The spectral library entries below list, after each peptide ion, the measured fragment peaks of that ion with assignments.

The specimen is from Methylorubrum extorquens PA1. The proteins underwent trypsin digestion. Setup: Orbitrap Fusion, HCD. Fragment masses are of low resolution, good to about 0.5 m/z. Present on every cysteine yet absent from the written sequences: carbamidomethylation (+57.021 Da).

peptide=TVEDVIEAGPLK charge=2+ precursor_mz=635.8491
128.12 2
129.17 2 y1-H2O
147.13 3 y1
155.10 3
157.11 3
173.06 100 a2
174.08 6
183.12 3 b2-H2O
185.13 1
200.43 1
201.06 41 b2
202.00 2
227.21 1
229.00 2
243.16 1
244.98 3
298.04 3
312.25 2 b3-H2O
316.24 1
326.20 2
330.14 3 b3
343.02 1
344.01 2
357.23 5 y3
364.09 4
381.19 2
409.12 2
411.16 2
414.23 11 y4
415.21 3 y4 isotope
422.15 2
427.09 3 b4-H2O
429.22 1
439.63 2
445.15 12 b4
481.28 1
482.09 1
485.26 15 y5
486.37 2 y5 isotope
516.39 4 a5
526.44 2
543.10 1
553.56 2
555.54 4
564.42 1
596.30 3 y6-H2O
614.35 18 y6
615.42 5 y6 isotope
639.41 2
647.53 2
657.13 2
667.68 2
727.51 29 y7
728.42 8 y7 isotope
768.39 1
808.62 2
821.34 1
826.60 10 y8
827.49 3 y8 isotope
941.57 17 y9
942.74 5 y9 isotope
1052.57 5 y10-H2O
1070.68 37 y10
1071.72 18 y10 isotope
Certainty: 0.99

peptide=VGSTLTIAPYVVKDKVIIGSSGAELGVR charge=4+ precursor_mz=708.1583
129.27 40
136.11 25 immonium Y
157.08 37 b2
171.11 23
187.15 43
201.10 44
215.13 45
284.10 19
286.16 21
331.22 30 y3
341.06 26
385.11 22
444.26 27 y4
458.40 19 b5
513.46 26
522.12 22
522.98 28
537.13 28
573.59 29
578.93 29
589.64 24
591.79 19
608.14 22
614.25 23
636.73 27
644.44 19 y6 or a7
672.22 21
685.05 35
696.78 100 y20^3
701.45 56 y7
702.50 21 y7 isotope
720.25 50 y21^3
726.91 25
729.30 19
785.65 30
788.45 50 y8
789.48 27 y8 isotope
792.14 52
824.48 25
829.40 42 y24^3
830.57 38
832.39 26
863.23 25
864.87 26 y17^2
875.48 45 y9
876.49 23 y9 isotope
899.74 36
911.27 43
914.60 27
915.65 24
916.68 20
932.47 89 y10
933.61 78
934.50 21
956.09 25
995.91 21 y19^2
1044.35 79 y20^2
1045.15 80
1080.34 50
1081.36 22
1136.96 29
1155.90 36
1186.86 20 y23^2
1187.81 40
Certainty: 0.99

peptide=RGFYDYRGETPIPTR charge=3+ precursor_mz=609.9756
129.13 4 a1
136.18 6 immonium Y
175.13 3 y1
185.17 3
193.06 8
200.67 3
220.98 3
227.05 3
242.09 3
303.30 2
315.94 3
351.49 3
354.92 7
373.01 3
479.29 4
505.53 4
527.20 3
538.24 2
565.26 2
572.96 7 b9^2
579.15 12
579.84 38
583.45 3 y5
589.75 2
591.21 2
595.44 100 y10^2
596.48 6
600.73 7
604.43 11 prec-H2O^3
620.95 4
623.39 2 b10^2
628.31 2
632.95 3
639.32 42 b5
640.27 6 b5 isotope
645.28 2
669.76 3
675.20 4
678.15 3
678.92 2
687.53 3
706.85 7
708.34 3
714.84 5
727.24 3
728.22 4
776.30 3
777.59 2
779.21 2
790.67 3
813.41 3 y7
827.33 3
828.05 2
836.74 9 y14^2
837.40 3
840.16 3
841.00 4
842.37 2
862.87 2
885.58 6
904.29 4
1000.64 3
1015.42 4 b8
1051.67 2
Certainty: 0.99